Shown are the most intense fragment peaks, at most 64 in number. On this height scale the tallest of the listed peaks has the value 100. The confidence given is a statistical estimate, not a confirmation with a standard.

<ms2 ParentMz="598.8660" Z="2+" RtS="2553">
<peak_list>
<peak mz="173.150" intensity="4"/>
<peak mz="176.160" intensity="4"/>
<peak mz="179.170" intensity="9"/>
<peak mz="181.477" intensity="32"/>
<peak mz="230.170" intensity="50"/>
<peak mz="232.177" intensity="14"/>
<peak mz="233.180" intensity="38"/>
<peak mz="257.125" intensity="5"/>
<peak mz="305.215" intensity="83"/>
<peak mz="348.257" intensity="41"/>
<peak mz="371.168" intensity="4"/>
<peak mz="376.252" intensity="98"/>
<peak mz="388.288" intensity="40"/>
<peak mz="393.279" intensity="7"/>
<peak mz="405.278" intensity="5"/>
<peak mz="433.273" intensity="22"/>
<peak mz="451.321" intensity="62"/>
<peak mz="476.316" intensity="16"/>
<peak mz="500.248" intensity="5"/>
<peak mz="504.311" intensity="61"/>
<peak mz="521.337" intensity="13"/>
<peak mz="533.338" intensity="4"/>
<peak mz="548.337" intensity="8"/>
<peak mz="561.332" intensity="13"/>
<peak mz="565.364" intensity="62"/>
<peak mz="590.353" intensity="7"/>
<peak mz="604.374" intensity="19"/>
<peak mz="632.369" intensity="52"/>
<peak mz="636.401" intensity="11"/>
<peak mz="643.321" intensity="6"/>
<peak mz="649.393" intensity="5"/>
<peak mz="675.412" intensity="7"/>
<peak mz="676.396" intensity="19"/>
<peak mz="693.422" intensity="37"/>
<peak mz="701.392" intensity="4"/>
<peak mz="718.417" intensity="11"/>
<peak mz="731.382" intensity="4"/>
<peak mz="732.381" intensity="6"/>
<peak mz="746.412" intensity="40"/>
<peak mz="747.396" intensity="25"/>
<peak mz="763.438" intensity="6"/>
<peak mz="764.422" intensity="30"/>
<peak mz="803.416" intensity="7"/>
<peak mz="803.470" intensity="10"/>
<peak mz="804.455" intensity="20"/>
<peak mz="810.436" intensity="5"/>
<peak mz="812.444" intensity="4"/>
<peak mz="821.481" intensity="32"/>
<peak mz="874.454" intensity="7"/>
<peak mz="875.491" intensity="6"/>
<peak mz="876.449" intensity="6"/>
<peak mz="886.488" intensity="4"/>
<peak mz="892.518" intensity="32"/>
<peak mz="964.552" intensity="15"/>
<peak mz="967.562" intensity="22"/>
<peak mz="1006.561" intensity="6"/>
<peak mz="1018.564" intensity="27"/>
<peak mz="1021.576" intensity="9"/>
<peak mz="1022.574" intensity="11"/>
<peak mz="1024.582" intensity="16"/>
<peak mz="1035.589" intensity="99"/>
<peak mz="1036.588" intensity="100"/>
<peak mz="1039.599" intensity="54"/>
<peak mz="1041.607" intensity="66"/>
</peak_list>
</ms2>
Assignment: (+304.21)-AGAGANK(+304.21)
Reliability: 40%
Other possibilities: (+304.21)-AGAGNAK(+304.21), probability 35%; none of these, probability 25%
The peaks leave doubt about the order of one residue pair.
Measured neutral mass: 1195.717 Da
Annotated peaks for the leading candidate: 451.32 (y1), 565.36 (y2), 636.40 (y3), 693.42 (y4), 821.48 (y6), 376.25 (b1), 433.27 (b2), 504.31 (b3), 561.33 (b4), 632.37 (b5), 746.41 (b6), 548.34 (y2-17), 675.41 (y4-18), 676.40 (y4-17), 804.46 (y6-17), 348.26 (a1), 405.28 (a2), 476.32 (a3), 533.34 (a4), 604.37 (a5), 718.42 (a6), 590.35 (prec-17(2+)), 257.13 (internal GAGA), 305.22 (whole tag)

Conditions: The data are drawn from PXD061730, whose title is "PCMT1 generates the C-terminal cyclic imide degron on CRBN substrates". Species listed for the study: Homo sapiens and Mus musculus. The protease used was trypsin. The peptide ions were fragmented by HCD; the mass spectrometer was Orbitrap Eclipse.